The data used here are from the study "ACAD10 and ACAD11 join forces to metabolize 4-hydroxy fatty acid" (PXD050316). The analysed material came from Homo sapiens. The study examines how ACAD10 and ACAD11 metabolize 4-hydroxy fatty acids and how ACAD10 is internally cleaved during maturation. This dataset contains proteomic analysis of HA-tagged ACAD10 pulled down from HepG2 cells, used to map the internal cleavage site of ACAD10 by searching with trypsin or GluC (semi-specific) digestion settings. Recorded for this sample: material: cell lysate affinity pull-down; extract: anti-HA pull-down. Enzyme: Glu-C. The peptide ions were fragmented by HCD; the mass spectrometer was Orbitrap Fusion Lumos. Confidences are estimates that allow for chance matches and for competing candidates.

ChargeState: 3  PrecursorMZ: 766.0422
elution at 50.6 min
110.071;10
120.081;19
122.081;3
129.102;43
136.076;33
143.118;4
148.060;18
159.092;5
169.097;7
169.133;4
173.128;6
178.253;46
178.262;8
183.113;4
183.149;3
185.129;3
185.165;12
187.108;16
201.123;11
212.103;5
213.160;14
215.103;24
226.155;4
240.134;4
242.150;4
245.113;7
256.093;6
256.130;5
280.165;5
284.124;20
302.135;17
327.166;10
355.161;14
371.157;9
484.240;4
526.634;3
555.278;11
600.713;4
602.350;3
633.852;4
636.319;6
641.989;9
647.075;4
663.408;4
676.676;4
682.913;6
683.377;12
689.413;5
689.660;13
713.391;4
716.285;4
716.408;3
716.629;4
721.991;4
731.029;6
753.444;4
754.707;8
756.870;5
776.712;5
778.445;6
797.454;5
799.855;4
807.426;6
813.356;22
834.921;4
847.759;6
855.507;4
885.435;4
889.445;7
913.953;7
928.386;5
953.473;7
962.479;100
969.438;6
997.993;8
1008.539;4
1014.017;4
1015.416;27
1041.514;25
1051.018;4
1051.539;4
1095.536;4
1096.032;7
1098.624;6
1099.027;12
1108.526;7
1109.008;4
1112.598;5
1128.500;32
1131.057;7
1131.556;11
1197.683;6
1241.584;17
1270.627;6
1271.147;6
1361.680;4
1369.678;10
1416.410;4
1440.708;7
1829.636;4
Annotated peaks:
y1+	148.06
y6+	813.36
y7+	928.39
y8+	1015.42
y9+	1128.50
y10+	1241.58
y11+	1369.68
y12+	1440.71
y14++	834.92
y15++	885.44
y16++	913.95
y17++	962.48
y18++	997.99
y19++	1041.51
y20++	1099.03
b2+	215.10
b3+	302.14
y17-H2O++	953.47
b3-H2O+	284.12
b4-H2O+	355.16
a2+	187.11
int(AP)	169.10
int(LS-CO)	173.13
int(LS-H2O)	183.11
int(LA)	185.13
int(LS)	201.12
int(SAP)	256.13
int(APGT)	327.17
int(DSAP)	371.16
int(PGTDL)	484.24
int(PGTDLA)	555.28
imm Y	136.08
Matches:
1. VDSAPGTDLAKILSDMRSQYE (prob. 0.99)
Mods: none
Calculated mass: 2295.1053 Da
Cleavages seen: 15 of 20
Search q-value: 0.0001
Source protein: Keratin, type I cytoskeletal 19 (KRT19, P08727)
Location: 237-257
Precursor neutral mass: 2295.105 Da
Residues whose order the peaks leave open: D8-L9, M16-Y20